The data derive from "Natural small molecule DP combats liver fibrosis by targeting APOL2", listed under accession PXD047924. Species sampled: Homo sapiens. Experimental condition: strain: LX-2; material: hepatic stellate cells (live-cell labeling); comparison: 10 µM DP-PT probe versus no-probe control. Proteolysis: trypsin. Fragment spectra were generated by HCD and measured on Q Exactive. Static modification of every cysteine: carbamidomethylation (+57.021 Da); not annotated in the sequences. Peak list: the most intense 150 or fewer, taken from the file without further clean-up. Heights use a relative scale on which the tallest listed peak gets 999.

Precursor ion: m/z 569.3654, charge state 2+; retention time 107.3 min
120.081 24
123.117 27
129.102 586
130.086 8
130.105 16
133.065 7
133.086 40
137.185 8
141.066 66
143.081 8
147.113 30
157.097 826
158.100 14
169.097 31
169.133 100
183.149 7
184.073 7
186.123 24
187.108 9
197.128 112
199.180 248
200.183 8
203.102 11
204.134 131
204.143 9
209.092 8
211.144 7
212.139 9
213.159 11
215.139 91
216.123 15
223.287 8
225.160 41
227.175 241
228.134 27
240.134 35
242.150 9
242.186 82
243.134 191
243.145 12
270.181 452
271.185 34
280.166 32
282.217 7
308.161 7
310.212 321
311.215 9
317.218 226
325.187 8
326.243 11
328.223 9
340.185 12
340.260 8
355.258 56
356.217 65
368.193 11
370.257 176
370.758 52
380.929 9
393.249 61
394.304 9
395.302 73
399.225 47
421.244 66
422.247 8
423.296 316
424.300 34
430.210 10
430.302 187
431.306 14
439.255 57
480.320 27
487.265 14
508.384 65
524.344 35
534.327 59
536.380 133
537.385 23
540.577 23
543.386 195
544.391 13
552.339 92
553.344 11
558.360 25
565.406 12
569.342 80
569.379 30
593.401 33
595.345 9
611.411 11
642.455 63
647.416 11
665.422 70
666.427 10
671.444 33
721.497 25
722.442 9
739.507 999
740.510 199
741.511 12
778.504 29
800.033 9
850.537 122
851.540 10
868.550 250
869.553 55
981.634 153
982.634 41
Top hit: (carb)-LLEPVLLLGK
Assignment confidence: probable, 85%
Mods: carbamylation on the N-terminus; Calculated mass: 1136.7169 Da; Precursor error: -0.6 ppm; Explained intensity: 82%; Protein: Small ribosomal subunit protein uS9 (RPS16, P62249); Position in protein: 51-60; Organism: Homo sapiens; Precursor neutral mass: 1136.716 Da; Residues whose order the peaks leave open: none
Peak labels: a1 (129.102) | y1-NH3 (130.086) | a1 isotope (130.105) | y1 (147.113) | b1 (157.097) | b1 isotope (158.100) | int. PV-CO (169.133) | y2-H2O (186.123) | y2-NH3 (187.108) | int. PV (197.128) | int. LL-CO (199.180) | int. LL-CO isotope (200.183) | y2 (204.134) | int. VL (213.159) | int. LE-CO (215.139) | int. LL (227.175) | a2 (242.186) | int. LE (243.134) | b2 (270.181) | b2 isotope (271.185) | int. PVL (310.212) | int. PVL isotope (311.215) | y3 (317.218) | int. VLL (326.243) | int. LEP (340.185) | int. LLL (340.260) | y7(2+) (370.257) | y7(2+) isotope (370.758) | b3 (399.225) | int. PVLL (423.296) | int. PVLL isotope (424.300) | y4 (430.302) | y4 isotope (431.306) | int. LEPV (439.255) | int. PVLLL (536.380) | int. PVLLL isotope (537.385) | y5 (543.386) | y5 isotope (544.391) | int. PVLLLG (593.401) | b5 (595.345) | y6 (642.455) | y7 (739.507) | y7 isotope (740.510) | y7 2nd isotope (741.511) | y8-H2O (850.537) | y8-H2O isotope (851.540) | y8 (868.550) | y8 isotope (869.553) | y9 (981.634) | y9 isotope (982.634)